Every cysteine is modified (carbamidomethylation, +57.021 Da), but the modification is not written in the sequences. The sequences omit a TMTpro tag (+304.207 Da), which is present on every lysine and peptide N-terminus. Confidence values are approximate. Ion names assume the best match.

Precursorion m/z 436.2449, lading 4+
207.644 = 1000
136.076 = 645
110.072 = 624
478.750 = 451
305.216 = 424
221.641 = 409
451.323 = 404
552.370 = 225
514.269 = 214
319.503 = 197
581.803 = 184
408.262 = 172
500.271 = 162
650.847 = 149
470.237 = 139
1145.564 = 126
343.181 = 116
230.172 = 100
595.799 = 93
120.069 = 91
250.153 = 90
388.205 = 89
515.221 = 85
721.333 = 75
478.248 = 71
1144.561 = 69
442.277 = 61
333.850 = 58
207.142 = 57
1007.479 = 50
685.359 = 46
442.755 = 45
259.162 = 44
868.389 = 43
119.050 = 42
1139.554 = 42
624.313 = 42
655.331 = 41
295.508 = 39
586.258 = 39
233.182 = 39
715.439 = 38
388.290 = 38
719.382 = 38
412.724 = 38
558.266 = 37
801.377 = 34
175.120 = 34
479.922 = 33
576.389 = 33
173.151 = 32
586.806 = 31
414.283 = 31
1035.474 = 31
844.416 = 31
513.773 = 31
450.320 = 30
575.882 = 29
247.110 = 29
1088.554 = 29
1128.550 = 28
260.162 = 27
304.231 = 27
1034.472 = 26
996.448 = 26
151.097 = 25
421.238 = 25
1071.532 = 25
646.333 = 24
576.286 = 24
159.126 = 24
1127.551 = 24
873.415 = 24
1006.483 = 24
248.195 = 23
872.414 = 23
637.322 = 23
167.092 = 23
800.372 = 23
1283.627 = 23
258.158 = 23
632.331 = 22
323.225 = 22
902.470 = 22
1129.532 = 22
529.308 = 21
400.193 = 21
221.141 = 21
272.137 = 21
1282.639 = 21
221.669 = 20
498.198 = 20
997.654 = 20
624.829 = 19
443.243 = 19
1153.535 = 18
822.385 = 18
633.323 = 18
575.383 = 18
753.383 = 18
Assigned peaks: immonium H (110.07), immonium Y (136.08), b1++ (221.64), b2++ (250.15), int DR (272.14), whole tag (305.22), b6+++ (319.50), b4++ (343.18), b5-NH3++ (412.72), a1 (414.28), b5++ (421.24), b1 (442.28), y1 (451.32), b6-NH3++ (470.24), b6++ (478.75), b7++ (514.27), y6++ (529.31), y2 (552.37), b8++ (595.80), b9-H2O++ (637.32), b9++ (646.33), y9++ (650.85), b4 (685.36), y3 (715.44)
Call: HGADRDAYTK
Conf.: confident, 99%
Modified residues: only the fixed ones
Elemental formula: C63[13C]14H122N18[15N]4O23
Calculated mass: 1740.9404 Da
Precursor error: +5.8 ppm
Intensity explained: 52%
Bonds covered: 8 of 9
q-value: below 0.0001
From protein: Ankyrin-2 (Ank2, Q8C8R3)
Species: Mus musculus

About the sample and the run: Species: Mus musculus. The digestion used trypsin. Spectra from Orbitrap Fusion Lumos.